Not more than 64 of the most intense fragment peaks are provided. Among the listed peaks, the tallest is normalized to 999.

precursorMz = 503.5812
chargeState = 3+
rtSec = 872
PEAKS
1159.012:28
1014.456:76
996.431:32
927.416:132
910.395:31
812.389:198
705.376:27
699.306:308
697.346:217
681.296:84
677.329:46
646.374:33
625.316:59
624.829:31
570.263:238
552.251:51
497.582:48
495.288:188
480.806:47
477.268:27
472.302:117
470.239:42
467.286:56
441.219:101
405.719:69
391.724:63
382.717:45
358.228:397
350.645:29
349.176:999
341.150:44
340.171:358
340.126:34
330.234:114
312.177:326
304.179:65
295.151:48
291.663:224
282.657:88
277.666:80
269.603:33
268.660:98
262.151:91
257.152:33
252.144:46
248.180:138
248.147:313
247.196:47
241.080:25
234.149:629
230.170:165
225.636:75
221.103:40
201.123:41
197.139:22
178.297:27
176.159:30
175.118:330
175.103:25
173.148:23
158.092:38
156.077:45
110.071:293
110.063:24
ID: (+229.16)-QHSDLEEEHR (very high)
Modified residues: a TMT 6/10/11-plex tag on the N-terminus; Monoisotopic mass: 1507.7218 Da; Error: -0.0 ppm; Intensity explained: 71%; Cleavages seen: 9 of 9; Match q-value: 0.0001; Neutral mass: 1507.722 Da; Order taken from the database: none
Fragment matches: 175.12 -> y1; 312.18 -> y2; 441.22 -> y3; 570.26 -> y4; 699.31 -> y5; 812.39 -> y6; 927.42 -> y7; 1014.46 -> y8; 358.23 -> b1; 495.29 -> b2; 248.15 -> b2^2; 291.66 -> b3^2; 697.35 -> b4; 349.18 -> b4^2; 405.72 -> b5^2; 470.24 -> b6^2; 158.09 -> y1-NH3; 295.15 -> y2-NH3; 552.25 -> y4-H2O; 681.30 -> y5-H2O; 341.15 -> y5-H2O^2; 910.40 -> y7-NH3; 996.43 -> y8-H2O; 282.66 -> b3-H2O^2; 340.17 -> b4-H2O^2; 330.23 -> a1; 497.58 -> p-H2O^3; 340.13 -> internal-HSD; 110.07 -> imm. H; 230.17 -> intact tag

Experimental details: Organisms in this study: Homo sapiens and Mus musculus. Sample details: method: TMT isobaric labelling, high pH reversed-phase fractionation, nanoLC-MS/MS DDA; fraction: fraction 11. Digestion was done with trypsin. Fragmentation = HCD.